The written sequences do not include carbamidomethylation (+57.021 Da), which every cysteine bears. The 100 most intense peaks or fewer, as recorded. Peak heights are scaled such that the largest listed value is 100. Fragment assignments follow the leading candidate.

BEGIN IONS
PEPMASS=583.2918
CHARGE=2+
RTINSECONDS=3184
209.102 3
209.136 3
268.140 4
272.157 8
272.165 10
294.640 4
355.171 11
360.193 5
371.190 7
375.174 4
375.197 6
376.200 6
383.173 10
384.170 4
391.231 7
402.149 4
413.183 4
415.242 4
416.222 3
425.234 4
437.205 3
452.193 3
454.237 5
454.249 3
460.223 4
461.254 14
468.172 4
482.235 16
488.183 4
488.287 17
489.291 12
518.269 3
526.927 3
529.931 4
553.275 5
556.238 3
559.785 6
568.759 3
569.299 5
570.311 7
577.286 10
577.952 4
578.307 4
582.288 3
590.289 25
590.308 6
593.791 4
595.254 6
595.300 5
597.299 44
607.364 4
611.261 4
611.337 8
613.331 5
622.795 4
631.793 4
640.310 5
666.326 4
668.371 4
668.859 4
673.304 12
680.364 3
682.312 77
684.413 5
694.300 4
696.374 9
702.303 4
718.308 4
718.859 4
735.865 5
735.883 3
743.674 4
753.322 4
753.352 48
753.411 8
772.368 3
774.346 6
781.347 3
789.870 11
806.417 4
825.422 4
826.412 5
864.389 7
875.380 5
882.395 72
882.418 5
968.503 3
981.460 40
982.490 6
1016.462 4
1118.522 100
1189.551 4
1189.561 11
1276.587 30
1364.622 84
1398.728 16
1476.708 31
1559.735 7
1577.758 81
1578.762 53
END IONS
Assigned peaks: 682.31 = y6, 753.35 = y7, 981.46 = y9, 482.24 = y9-H2O 2+
Best match: AILDASATM[Oxidation]EK
Estimated probability: 0.90
Elemental formula: C48H84N12O19S
Explained intensity: 15%
Backbone bonds with an ion: 3 of 10
From protein: Fork head protein homolog 2 (fkh2, O60129)
Position in protein: 580-590
Species: Schizosaccharomyces pombe
Observed mass: 1164.569 Da
Order not shown by the fragments: A1-I2, L3-D4, S6-K11

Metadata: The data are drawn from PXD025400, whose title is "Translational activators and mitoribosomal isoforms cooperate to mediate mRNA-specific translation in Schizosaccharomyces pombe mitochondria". Sample source (organism): Schizosaccharomyces pombe 927. The study identifies translational activators (Cbp7, Cbp8) and partners controlling Cytb and Cox1 synthesis in fission yeast mitochondria. cMyc-tagged Cbp7, Mrh5 and Ppr4 were immunoprecipitated from mitochondrial extracts, with an untagged wild type as control, and co-purifying proteins were identified by LC-MS/MS. Experimental condition: material: mitochondria; extract: anti-cMyc immunoprecipitate. Protease used: trypsin. Spectra were acquired on timsTOF Pro.